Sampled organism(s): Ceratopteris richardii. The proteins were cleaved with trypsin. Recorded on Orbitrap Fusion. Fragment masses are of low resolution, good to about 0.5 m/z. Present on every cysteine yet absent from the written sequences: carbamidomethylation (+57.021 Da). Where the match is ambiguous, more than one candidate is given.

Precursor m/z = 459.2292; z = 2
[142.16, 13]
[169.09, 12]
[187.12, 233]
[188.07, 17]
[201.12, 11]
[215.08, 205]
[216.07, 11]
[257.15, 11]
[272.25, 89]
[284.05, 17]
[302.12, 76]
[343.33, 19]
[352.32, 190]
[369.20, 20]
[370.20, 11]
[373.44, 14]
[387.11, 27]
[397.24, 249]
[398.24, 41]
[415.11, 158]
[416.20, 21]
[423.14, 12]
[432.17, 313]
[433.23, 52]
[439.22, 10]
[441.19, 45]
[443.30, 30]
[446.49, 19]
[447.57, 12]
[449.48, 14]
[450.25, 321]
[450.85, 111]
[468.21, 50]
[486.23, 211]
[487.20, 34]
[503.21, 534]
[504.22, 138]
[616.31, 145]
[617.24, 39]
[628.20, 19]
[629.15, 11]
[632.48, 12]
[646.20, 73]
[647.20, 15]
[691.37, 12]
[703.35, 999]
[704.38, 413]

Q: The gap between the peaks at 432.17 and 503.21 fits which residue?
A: The interval measures 71.04 and matches alanine (A), residue mass 71.04.

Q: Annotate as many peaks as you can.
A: a2+ (187.12), b2+ (215.08), y2+ (272.25), b3+ (302.12), y6++ (352.32), a4+ (387.11), b4-H2O+ (397.24), b4-H2O+ isotope (398.24), b4+ or y3-NH3+ (415.11), y3+ (432.17), y3+ isotope (433.23), precursor-H2O++ (450.25), b5-H2O+ (468.21), b5+ (486.23), b5+ isotope (487.20), y4+ (503.21), y4+ isotope (504.22), y5+ (616.31), y5+ isotope (617.24), b6+ (646.20), b6+ isotope (647.20), y6+ (703.35), y6+ isotope (704.38)

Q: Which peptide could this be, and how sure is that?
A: DVSLACPR (confidence 99%)

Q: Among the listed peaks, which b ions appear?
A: b2, b3, b5 and b6.

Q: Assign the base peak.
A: The signal at m/z 703.35 corresponds to y6+, namely the last 6 residues (SLACPR), charge 1+.